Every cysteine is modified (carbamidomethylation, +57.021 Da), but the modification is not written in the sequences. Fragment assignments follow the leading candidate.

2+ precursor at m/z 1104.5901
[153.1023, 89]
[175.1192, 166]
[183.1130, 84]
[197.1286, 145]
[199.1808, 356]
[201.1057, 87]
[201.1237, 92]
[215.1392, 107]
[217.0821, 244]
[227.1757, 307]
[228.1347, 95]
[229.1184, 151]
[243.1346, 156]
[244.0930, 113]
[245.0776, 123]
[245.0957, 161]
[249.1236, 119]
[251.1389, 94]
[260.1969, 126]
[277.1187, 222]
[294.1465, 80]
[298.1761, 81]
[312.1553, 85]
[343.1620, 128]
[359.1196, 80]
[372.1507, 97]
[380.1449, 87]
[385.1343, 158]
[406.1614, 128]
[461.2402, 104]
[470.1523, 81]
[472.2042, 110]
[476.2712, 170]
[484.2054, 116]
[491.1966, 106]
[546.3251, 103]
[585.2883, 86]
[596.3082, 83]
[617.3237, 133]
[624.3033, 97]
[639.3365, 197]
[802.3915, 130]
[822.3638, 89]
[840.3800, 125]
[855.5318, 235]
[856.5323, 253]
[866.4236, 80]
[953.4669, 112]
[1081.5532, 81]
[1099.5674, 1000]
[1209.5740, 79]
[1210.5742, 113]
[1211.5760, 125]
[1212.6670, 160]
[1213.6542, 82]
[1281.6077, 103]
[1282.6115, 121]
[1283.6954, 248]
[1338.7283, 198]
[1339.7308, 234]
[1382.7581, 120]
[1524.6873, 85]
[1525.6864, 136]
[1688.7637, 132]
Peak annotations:
* 199.1808 = a2+
* 227.1757 = b2+
* 260.1969 = y2+
* 298.1761 = int(IPS)
* 343.1620 = int(IDN)
* 359.1196 = int(DNE)
* 372.1507 = int(NEQ)
* 380.1449 = int(YSE)
* 461.2402 = int(PSLY)
* 472.2042 = int(IDNE)
* 476.2712 = y4+
* 624.3033 = int(PSLYY)
* 639.3365 = y5+
* 802.3915 = y6+
* 1081.5532 = y9-H2O+
* 1099.5674 = y9+
* 1283.6954 = y11+
* 1382.7581 = y12+
Best match: LIIDNEQVAIPSLYYSEIK - 99%
Calculated mass: 2207.1726 Da | Matched intensity: 37% | Bonds covered: 8 of 18 | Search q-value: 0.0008 | Residues whose order the peaks leave open: I3-Q7, A9-I10, P11-L13, S16-E17, I18-K19

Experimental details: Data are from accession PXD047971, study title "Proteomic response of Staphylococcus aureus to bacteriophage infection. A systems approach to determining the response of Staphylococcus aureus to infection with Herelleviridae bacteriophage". The specimen is from Staphylococcus aureus. Sample details: strain: SA191REV (sequence type 239); material: cells; medium: LB. Digestion protease: trypsin. Instrument for these spectra: Q Exactive HF.